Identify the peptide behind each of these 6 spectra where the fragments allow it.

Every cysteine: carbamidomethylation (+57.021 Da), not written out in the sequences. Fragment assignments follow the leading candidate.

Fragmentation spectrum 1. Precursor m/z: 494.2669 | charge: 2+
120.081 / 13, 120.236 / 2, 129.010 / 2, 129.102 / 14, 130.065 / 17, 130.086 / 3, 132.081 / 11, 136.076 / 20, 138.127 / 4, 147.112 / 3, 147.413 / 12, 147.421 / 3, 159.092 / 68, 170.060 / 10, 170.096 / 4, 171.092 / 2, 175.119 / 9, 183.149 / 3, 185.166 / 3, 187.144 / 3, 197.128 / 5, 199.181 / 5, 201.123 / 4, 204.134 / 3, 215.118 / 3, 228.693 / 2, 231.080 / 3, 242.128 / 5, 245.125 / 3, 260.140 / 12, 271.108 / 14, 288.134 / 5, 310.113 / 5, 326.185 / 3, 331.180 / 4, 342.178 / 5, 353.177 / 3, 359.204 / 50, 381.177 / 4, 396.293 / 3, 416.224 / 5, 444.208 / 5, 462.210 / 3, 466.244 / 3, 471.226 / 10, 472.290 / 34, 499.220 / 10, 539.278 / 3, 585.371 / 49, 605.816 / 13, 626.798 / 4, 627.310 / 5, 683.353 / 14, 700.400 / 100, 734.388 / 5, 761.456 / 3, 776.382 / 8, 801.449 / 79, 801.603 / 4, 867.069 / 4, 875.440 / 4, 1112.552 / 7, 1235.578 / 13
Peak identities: no assignments
Peptide: none found
Precursor neutral mass: 986.519 Da

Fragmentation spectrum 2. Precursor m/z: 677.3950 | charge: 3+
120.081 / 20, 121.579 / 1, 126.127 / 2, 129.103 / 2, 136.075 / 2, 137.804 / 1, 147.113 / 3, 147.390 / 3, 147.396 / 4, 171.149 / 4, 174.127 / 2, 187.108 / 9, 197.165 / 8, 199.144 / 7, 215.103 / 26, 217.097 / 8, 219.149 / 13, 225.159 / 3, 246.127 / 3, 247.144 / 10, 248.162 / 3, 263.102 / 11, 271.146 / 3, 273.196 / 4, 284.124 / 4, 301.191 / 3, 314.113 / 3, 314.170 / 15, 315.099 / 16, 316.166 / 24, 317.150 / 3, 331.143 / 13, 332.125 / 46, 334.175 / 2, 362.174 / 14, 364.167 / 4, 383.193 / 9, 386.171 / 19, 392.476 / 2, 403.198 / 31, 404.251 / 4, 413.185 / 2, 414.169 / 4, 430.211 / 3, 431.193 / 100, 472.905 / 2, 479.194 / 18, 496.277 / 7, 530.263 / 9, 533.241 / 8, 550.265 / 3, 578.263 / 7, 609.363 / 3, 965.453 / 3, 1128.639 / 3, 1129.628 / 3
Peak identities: no assignments
Peptide: none found
Precursor neutral mass: 2029.163 Da

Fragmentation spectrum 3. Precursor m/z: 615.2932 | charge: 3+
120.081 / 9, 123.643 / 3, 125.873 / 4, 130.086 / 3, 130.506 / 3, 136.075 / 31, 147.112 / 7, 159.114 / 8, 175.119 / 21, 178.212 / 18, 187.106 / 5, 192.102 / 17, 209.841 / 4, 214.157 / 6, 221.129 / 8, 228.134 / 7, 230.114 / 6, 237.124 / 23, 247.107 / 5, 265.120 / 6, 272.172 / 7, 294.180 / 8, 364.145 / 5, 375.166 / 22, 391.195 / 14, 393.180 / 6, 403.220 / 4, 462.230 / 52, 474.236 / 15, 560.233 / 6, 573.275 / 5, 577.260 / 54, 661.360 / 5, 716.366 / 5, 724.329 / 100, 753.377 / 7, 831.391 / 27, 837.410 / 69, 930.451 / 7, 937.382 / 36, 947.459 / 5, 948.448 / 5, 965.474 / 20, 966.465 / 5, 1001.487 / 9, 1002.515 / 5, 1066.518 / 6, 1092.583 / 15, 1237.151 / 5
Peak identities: no assignments
Peptide: no reliable match
Precursor neutral mass: 1842.858 Da

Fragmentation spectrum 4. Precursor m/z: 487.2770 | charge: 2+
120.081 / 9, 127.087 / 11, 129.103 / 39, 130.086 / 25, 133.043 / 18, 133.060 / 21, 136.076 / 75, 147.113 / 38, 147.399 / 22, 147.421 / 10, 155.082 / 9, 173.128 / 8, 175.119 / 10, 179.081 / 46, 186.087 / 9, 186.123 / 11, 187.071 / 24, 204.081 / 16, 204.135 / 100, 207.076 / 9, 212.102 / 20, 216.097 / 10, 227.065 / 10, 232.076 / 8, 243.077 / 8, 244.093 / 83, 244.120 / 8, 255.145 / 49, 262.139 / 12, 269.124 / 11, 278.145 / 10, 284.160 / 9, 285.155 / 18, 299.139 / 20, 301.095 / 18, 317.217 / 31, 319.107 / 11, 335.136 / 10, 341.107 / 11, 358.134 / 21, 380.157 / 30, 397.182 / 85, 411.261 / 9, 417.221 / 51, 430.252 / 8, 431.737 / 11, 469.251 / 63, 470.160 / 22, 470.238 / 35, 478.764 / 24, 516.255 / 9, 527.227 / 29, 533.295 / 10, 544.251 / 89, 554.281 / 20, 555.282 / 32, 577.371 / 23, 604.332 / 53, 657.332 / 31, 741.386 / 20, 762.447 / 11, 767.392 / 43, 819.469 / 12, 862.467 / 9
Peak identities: no assignments
Peptide: no reliable match
Precursor neutral mass: 972.539 Da

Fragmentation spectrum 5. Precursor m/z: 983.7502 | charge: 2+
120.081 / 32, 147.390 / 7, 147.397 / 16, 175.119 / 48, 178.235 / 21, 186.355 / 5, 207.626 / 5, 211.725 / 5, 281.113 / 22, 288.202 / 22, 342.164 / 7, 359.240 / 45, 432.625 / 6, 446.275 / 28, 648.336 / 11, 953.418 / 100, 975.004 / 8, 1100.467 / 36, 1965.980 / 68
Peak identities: no assignments
Peptide: no confident match
Precursor neutral mass: 1965.486 Da

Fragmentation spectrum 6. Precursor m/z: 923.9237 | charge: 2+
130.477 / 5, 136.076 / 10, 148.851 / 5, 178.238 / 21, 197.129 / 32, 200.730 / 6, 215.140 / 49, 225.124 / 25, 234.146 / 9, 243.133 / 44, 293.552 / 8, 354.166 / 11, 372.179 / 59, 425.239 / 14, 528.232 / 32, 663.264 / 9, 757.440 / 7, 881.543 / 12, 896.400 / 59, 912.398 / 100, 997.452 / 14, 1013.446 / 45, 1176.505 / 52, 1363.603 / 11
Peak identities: no assignments
Peptide: not identified
Precursor neutral mass: 1845.833 Da

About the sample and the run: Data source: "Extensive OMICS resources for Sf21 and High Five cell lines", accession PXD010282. Organisms in this study: Spodoptera frugiperda and Trichoplusia ni. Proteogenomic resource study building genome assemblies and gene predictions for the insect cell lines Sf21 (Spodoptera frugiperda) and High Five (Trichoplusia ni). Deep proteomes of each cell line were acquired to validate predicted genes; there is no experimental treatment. The proteins underwent trypsin digestion. Where isotope peaks gave a fragment's charge, it was converted to its singly charged m/z.